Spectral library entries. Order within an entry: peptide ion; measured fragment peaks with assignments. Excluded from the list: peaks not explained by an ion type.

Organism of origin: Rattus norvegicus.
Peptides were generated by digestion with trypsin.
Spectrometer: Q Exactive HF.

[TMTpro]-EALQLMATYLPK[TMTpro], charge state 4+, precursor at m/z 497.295
548.372 Th, 100 (y2); 746.436 Th, 83 (b4); 859.520 Th, 49 (b5); 505.294 Th, 38 (b2); 618.378 Th, 37 (b3); 136.076 Th, 32 (imm Y); 451.320 Th, 30 (y1); 434.257 Th, 10 (b1); 286.122 Th, 9 (internal MAT-H2O); 1144.635 Th, 7 (b8-H2O)
990.561 Th, 6 (b6); 305.214 Th, 4 (tag ion); 590.383 Th, 3 (a3); 245.132 Th, 3 (internal LM); 718.442 Th, 3 (a4); 842.494 Th, 3 (b5-NH3); 661.456 Th, 3 (y3); 477.300 Th, 3 (a2); 1162.645 Th, 2 (b8); 242.150 Th, 2 (internal LQ)
217.137 Th, 2 (internal LM-CO); 1061.598 Th, 2 (b7); 237.123 Th, 2 (internal TY-CO); 304.132 Th, 2 (internal MAT); 173.092 Th, 2 (internal AT); 265.118 Th, 2 (internal TY); 831.525 Th, 2 (a5); 203.085 Th, 2 (internal MA); 316.169 Th, 1 (internal LMA)
Posterior probability: 99%